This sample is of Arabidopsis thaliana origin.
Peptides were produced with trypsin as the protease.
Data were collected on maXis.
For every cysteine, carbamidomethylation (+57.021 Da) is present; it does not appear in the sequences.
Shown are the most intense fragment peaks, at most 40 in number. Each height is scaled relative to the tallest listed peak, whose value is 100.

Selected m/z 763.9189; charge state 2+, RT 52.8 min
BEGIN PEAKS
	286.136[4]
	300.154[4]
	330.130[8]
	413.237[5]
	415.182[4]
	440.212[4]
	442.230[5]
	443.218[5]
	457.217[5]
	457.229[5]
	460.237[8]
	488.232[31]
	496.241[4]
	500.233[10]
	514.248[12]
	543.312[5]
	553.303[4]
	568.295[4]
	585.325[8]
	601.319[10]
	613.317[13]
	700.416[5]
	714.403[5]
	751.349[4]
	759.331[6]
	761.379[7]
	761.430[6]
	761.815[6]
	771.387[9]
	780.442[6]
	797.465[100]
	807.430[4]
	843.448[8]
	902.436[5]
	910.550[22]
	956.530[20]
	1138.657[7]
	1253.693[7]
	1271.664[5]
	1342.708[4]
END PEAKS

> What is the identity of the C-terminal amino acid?
The residue is lysine (K).

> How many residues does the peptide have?
Its length is 14 residues.

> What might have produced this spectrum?
ALADSIIELIPDEK
ID confidence: firm

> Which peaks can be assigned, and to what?
| m/z | ion |
|---|---|
| 488.232 | y4 |
| 601.319 | y5 |
| 714.403 | y6 |
| 843.448 | y7 |
| 956.530 | y8 |
| 1271.664 | y11 |
| 1342.708 | y12 |
| 440.212 | b5-H2O |
| 300.154 | internal LAD |

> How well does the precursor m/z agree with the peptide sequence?
The theoretical m/z is 763.9192, which gives an error of -0.5 ppm.